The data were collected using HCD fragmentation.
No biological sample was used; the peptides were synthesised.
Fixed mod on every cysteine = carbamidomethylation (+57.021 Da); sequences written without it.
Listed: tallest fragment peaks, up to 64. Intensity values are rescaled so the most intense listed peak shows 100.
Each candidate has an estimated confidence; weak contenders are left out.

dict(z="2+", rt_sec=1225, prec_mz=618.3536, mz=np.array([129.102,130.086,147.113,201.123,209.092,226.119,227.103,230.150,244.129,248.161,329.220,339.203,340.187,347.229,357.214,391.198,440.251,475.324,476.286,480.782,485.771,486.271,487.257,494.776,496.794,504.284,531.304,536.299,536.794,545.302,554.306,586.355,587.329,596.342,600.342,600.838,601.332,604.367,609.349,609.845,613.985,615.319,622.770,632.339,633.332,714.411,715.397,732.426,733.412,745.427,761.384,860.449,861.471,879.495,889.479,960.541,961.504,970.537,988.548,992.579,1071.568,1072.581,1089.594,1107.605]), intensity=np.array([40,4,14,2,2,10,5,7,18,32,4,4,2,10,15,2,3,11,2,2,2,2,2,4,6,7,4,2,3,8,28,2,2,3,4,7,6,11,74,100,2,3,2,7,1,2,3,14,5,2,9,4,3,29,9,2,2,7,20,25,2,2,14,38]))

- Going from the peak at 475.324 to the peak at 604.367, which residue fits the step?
  The spacing comes out at 129.043. That corresponds to glutamate (E), residue mass 129.043.

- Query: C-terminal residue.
  K, that is, lysine.

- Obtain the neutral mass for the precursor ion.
  Multiplying (m/z − 1.00728) by 2 gives a neutral mass of 1234.693 Da.

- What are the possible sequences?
  KDIFQEKVTK - 0.99

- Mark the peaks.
  129.102 -> y1-H2O, 130.086 -> y1-NH3, 147.113 -> y1, 201.123 -> int VT, 226.119 -> b2-H2O, 227.103 -> b2-NH3, 230.150 -> y2-H2O, 244.129 -> b2, 248.161 -> y2, 329.220 -> a3, 339.203 -> b3-H2O, 340.187 -> b3-NH3, 347.229 -> y3, 357.214 -> b3, 440.251 -> y7++, 475.324 -> y4, 476.286 -> a4, 485.771 -> b8-H2O++, 486.271 -> b4-H2O, 487.257 -> b4-NH3, 494.776 -> b8++, 496.794 -> y8++, 504.284 -> b4, 536.299 -> b9-H2O++, 536.794 -> b9-NH3++, 545.302 -> b9++, 554.306 -> y9++, 586.355 -> y5-H2O, 604.367 -> y5, 609.349 -> prec-H2O++, 609.845 -> prec-NH3++, 615.319 -> b5-NH3, 632.339 -> b5, 714.411 -> y6-H2O, 715.397 -> y6-NH3, 732.426 -> y6, 761.384 -> b6, 879.495 -> y7, 889.479 -> b7, 970.537 -> b8-H2O, 988.548 -> b8, 992.579 -> y8, 1089.594 -> b9, 1107.605 -> y9